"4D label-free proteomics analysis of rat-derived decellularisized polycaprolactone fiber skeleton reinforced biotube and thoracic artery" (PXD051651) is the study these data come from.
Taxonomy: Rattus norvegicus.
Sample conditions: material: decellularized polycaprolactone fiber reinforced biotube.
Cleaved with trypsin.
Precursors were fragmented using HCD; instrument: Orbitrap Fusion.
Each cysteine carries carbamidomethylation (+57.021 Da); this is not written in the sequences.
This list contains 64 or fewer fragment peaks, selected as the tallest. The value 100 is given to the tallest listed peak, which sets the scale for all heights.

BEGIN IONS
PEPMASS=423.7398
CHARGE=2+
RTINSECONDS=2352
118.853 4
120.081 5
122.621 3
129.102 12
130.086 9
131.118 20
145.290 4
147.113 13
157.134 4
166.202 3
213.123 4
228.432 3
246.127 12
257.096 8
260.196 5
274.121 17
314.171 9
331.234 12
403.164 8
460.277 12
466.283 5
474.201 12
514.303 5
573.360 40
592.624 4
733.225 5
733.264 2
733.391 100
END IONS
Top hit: ICLEALK
Certainty: 99%
Modified residues: only the fixed ones
Mass error: -3.6 ppm
Intensity explained: 77%
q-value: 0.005
Protein match: Interferon gamma inducible protein, isoform CRA_a (Ifi47, A6HDU9)
Species: Rattus norvegicus
Stretches of unproven order: none
Fragment ions: 147.113 is y1, 260.196 is y2, 331.234 is y3, 460.277 is y4, 573.360 is y5, 733.391 is y6, 274.121 is b2, 129.102 is y1-H2O, 130.086 is y1-NH3, 246.127 is a2, 314.171 is internal LEA, 403.164 is internal CLE, 474.201 is internal CLEA